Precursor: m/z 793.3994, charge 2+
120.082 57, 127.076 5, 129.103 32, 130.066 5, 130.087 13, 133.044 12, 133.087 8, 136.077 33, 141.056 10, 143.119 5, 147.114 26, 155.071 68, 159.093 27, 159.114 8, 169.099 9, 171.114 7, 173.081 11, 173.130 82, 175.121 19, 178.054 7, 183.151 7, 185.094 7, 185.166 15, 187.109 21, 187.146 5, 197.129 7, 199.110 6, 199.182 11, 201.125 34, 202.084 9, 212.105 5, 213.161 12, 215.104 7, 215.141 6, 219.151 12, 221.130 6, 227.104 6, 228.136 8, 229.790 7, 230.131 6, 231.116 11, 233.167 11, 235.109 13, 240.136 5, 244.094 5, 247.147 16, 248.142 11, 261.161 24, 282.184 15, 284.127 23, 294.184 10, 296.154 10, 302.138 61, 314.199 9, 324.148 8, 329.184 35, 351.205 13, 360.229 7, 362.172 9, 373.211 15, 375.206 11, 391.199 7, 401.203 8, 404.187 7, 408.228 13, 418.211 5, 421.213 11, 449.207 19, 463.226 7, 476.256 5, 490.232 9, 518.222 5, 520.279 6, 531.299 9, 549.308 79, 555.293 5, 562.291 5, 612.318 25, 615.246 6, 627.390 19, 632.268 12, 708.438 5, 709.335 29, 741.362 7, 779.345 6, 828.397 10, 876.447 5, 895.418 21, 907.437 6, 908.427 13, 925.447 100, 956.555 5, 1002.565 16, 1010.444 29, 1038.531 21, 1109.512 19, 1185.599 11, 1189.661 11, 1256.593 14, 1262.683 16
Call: VSDVFLPSEGFNFK
ID confidence: almost certain
PTMs: none | Calculated monoisotopic mass: 1584.7824 Da | Precursor error: +1.2 ppm | Cleavages seen: 12 of 13 | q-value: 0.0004 | Source protein: NEDD4-binding protein 2 (N4BP2, Q86UW6) | Measured neutral mass: 1584.784 Da | Residues the ladder does not order: V1-S2
Fragment ions: 925.447 is y8, 302.138 is b3, 120.082 is imm(F), 129.103 is y1-H2O, 147.114 is y1, 612.318 is y5, 284.127 is b3-H2O, 187.109 is b2, 1038.531 is y9, 449.207 is internal-SDVF, 373.211 is a4, 130.087 is y1-NH3, 408.228 is y3, 908.427 is y8-NH3, 632.268 is internal-PSEGFN, 1185.599 is y10, 828.397 is y7, 294.184 is y2, 362.172 is internal-DVF, 169.099 is b2-H2O, 401.203 is b4, 159.114 is a2, 360.229 is internal-VFL, 741.362 is y6, 391.199 is y3-NH3, 463.226 is y8^2, 907.437 is y8-H2O, 555.293 is y4

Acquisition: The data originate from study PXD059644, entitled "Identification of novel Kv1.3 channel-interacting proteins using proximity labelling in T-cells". The analysed material came from Homo sapiens. Proximity-labelling proteomics to find proteins interacting with the Kv1.3 potassium channel in Jurkat T cells. TurboID was fused to the N or C terminus of Kv1.3, or to a C-terminal fusion lacking the PDZ-binding motif, and stably expressed. Biotinylated proteins (streptavidin pull-down) and whole-cell proteomes were compared with untransduced control cells (n=3 per group). Experimental condition: strain: Jurkat clone E6-1; material: cells; medium: RPMI-1640 with 10% FBS. Enzyme: trypsin. Tandem mass spectra were obtained on Q Exactive. Fragment m/z values are singly charged equivalents where a charge could be assigned, and as recorded otherwise.